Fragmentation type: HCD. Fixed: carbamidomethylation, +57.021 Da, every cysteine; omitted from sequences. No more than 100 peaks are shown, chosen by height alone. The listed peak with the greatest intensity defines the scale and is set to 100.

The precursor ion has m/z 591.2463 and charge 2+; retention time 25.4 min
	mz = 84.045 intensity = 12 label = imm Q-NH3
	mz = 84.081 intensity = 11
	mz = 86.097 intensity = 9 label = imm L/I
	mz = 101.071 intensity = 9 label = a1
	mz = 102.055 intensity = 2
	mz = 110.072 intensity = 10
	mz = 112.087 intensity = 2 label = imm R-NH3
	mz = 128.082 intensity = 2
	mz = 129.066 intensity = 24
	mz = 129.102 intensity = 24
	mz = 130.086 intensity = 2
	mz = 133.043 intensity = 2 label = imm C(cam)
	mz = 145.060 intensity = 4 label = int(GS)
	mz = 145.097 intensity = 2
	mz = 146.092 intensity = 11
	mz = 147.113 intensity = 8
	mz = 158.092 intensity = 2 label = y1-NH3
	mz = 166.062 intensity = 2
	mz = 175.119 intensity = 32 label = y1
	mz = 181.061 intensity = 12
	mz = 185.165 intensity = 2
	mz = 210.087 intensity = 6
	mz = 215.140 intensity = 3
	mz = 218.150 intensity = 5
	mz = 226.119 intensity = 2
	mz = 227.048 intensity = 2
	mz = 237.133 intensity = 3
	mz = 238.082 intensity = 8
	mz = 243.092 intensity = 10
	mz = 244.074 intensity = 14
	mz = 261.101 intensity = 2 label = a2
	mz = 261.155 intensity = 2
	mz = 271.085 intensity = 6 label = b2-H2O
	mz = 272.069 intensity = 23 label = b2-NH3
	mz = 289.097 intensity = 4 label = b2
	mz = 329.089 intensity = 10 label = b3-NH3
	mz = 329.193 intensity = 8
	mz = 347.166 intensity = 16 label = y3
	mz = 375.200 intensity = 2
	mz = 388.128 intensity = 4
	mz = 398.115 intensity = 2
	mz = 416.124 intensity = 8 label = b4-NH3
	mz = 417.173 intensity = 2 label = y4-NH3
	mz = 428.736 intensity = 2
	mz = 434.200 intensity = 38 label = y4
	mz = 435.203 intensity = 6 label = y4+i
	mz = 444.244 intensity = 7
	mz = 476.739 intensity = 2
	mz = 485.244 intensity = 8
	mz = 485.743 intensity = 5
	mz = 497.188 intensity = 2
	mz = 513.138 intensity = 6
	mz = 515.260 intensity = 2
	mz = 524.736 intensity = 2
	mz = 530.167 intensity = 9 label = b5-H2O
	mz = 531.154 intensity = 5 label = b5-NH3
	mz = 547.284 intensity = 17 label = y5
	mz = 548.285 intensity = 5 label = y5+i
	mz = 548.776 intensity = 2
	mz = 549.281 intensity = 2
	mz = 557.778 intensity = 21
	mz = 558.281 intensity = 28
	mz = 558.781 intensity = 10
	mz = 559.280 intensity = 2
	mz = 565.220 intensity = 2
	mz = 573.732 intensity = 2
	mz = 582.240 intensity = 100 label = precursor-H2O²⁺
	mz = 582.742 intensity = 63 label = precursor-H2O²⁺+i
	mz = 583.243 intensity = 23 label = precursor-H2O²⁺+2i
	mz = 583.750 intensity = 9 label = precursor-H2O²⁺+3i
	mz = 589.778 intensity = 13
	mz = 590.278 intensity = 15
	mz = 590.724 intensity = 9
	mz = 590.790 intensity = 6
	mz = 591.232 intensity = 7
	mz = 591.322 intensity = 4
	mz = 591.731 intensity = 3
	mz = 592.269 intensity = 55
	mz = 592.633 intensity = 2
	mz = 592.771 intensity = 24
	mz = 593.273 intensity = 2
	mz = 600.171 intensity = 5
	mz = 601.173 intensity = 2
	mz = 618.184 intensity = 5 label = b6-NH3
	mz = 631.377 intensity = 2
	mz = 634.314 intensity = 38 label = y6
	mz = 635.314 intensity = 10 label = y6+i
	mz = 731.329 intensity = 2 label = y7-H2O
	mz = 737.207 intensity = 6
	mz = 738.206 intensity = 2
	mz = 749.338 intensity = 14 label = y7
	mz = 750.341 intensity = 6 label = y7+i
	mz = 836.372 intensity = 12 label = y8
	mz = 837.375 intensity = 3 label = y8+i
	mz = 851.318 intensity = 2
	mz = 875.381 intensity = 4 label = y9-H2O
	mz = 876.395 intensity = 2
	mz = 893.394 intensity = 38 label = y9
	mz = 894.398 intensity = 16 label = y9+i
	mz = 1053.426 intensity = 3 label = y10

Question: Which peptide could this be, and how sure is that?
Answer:
  QCGSDSLSGDR (prob. 99%)

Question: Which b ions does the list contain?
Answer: b2.

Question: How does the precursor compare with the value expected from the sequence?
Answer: Using the theoretical m/z of 591.2462, one obtains an error of +0.2 ppm.

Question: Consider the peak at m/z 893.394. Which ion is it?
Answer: m/z 893.394 represents y9, namely the last 9 residues (GSDSLSGDR), charge 1+.

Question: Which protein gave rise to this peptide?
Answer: Histone deacetylase 1 (HDAC1, Q13547), residues 260 to 270.